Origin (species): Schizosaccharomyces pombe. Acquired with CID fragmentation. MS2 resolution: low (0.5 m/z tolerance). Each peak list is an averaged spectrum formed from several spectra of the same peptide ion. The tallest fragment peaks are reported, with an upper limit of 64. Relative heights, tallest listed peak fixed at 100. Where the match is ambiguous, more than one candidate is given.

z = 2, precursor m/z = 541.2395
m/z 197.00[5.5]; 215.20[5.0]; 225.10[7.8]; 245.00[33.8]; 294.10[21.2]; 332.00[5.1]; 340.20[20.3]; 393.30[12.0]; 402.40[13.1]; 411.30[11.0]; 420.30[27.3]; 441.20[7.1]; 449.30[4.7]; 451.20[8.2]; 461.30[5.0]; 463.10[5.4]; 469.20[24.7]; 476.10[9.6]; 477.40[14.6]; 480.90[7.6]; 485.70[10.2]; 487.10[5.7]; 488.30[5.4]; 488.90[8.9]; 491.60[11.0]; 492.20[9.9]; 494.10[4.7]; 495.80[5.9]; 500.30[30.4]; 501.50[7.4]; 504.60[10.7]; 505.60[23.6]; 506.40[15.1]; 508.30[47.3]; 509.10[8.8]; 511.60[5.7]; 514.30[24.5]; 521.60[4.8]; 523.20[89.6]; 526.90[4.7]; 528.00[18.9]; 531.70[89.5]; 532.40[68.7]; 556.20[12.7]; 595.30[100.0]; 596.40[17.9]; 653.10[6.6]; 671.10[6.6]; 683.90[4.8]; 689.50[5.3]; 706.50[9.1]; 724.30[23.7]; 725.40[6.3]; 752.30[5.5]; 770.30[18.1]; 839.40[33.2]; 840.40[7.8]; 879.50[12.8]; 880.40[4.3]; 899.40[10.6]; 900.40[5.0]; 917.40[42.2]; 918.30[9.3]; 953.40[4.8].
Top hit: ELDESDVM[+15.9949]K - 99%
Bonds covered: 6 of 8; Taxon: Schizosaccharomyces pombe; Order taken from the database: E1-L2, M8-K9
Assignments:
- a2, 215.20
- b2-H2O, 225.10
- y2, 294.10
- b3-H2O, 340.20
- y3, 393.30
- y7++, 420.30
- b4-H2O, 469.20
- b4, 487.10
- y4, 508.30
- y4 iso1, 509.10
- parent-H2O++, 532.40
- b5-H2O, 556.20
- y5, 595.30
- y5 iso1, 596.40
- y6, 724.30
- y6 iso1, 725.40
- b7-H2O, 770.30
- y7, 839.40
- y7 iso1, 840.40
- b8-H2O, 917.40
- b8-H2O iso1, 918.30